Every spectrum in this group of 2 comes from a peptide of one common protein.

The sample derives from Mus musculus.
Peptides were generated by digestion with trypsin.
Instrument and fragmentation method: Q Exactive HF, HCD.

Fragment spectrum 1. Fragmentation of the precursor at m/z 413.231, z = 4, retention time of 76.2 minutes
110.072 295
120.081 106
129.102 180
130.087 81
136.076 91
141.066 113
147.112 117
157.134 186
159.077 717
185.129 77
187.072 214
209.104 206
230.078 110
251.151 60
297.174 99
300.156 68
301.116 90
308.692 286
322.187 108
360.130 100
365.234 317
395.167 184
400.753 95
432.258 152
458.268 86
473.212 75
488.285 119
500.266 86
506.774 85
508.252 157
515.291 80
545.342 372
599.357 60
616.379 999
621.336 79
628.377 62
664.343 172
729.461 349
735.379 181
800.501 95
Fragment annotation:
110.072: Imm-H
129.102: y1-H2O
130.087: y1-NH3
147.112: y1
157.134: internal-AL-CO
159.077: a2
185.129: internal-AL
187.072: b2
209.104: internal-AH
230.078: internal-ND
251.151: internal-HL
300.156: internal-DAL
301.116: internal-NDA
308.692: y5(2+)
322.187: internal-AHL
365.234: y6(2+)
395.167: b4
400.753: y7(2+)
432.258: y3
458.268: y8(2+)
506.774: y9-NH3(2+)
508.252: b5
515.291: y9(2+)
545.342: y4
599.357: y5-NH3
616.379: y5
621.336: b6
628.377: y11(2+)
729.461: y6
735.379: b7
800.501: y7
Peptide call: DAAHLLNDALAIREK (almost certain)

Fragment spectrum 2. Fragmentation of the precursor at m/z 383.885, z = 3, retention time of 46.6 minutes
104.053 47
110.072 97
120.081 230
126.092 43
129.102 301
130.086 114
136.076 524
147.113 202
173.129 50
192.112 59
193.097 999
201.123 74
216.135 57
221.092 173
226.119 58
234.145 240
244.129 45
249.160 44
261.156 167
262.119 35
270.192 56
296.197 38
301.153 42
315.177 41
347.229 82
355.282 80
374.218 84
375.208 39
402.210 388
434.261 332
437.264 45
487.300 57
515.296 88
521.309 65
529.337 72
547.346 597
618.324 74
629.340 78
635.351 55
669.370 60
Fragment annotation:
120.081: Imm-F
129.102: y1-H2O
130.086: y1-NH3
147.113: y1
173.129: internal-SL-CO
193.097: b4-NH3(2+)
201.123: internal-SL
244.129: y2-NH3
261.156: y2
262.119: internal-NF
315.177: b3
374.218: a4
402.210: b4
487.300: a5
515.296: b5
521.309: y4
618.324: y5-NH3
629.340: b6
635.351: y5
Peptide call: RASSLNFLNK (almost certain)

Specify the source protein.
Kinesin light chain 2 (Klc2, O88448).

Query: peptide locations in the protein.
DAAHLLNDALAIREK (257-271), RASSLNFLNK (572-581).

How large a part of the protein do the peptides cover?
They cover 4% of the protein, 25 of its 599 residues.